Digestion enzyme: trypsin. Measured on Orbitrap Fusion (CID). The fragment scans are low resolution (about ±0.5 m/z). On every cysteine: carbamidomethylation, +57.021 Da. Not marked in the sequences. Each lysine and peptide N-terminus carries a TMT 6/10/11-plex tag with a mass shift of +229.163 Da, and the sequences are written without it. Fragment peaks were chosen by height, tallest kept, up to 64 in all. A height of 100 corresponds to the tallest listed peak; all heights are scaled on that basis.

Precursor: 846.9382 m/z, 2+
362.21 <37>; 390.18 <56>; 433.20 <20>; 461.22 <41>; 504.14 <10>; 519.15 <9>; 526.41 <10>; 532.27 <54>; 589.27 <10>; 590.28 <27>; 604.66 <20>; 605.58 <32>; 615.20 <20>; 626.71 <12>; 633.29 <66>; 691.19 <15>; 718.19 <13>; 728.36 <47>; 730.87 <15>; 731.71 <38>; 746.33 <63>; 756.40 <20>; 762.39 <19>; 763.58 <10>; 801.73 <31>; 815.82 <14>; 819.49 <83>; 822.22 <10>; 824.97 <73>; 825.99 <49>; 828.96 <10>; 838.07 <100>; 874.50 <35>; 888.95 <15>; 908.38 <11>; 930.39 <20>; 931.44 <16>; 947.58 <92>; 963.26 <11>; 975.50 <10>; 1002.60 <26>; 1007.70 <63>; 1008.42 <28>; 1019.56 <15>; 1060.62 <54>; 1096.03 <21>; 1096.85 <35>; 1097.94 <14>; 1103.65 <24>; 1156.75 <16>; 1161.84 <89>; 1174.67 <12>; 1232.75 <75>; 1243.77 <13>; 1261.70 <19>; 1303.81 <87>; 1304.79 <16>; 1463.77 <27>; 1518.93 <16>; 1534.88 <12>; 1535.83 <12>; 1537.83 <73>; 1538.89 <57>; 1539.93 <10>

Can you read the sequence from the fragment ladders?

Taking the precursor at m/z 846.9382 with its charge of 2+, we get a neutral mass of 1691.862 Da.

The y-ion series, read from the C-terminus, with a start of 19.018 (water plus a proton):
y? 519.15: +500.13 = a stretch of undetermined residues
y? 590.28: +71.13 = A
y? 691.19: +100.91 = T
y? 762.39: +71.20 = A
y? 819.49: +57.10 = G
y? 947.58: +128.09 = Q
y? 1060.62: +113.04 = L/I
y? 1161.84: +101.22 = T
y? 1232.75: +70.91 = A
y? 1303.81: +71.06 = A
Last y ion to whole peptide (MH+): 389.06 = C(+57.02) with the terminal +229.16

The b series goes from the N-terminus, and its starting value is a proton (1.007):
b1 390.18: +389.17 = C(+57.02) with the terminal +229.16
b2 461.22: +71.04 = A
b3 532.27: +71.05 = A
b4 633.29: +101.02 = T
b5 746.33: +113.04 = L/I
b6 874.50: +128.17 = Q
b? 1002.60: +128.10 = a gap consistent with Q, or A + G
b? 1103.65: +101.05 = T
b? 1174.67: +71.02 = A
b? 1261.70: +87.03 = S
b? 1518.93: +257.23 = a gap consistent with A + W, or C(+57.02) + P, or E + Q, or R + T
MH+ - H2O - last b ion: 155.93 = R

From these steps alone: CAATLQGATAS{257.23}R. Read L as L or I.

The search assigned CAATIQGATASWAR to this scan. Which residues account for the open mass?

257.23 Da is WA, whose residues add up to 257.116.
Calculated mass 1691.862 Da; observed 1691.862 Da.

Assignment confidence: 99%
Identified fragments: 519.15 y4, 590.28 y5, 691.19 y6, 762.39 y7, 819.49 y8, 947.58 y9, 1060.62 y10, 1161.84 y11, 1232.75 y12, 1303.81 y13, 390.18 b1, 461.22 b2, 532.27 b3, 633.29 b4, 746.33 b5, 874.50 b6, 1002.60 b8, 1103.65 b9, 1174.67 b10, 1261.70 b11, 1518.93 b13, 930.39 y9-NH3, 615.20 b4-H2O, 728.36 b5-H2O, 1156.75 b10-H2O, 1243.77 b11-H2O, 362.21 a1, 433.20 a2, 504.14 a3, 838.07 p-H2O++, 763.58 y7 isotope, 1304.79 y13 isotope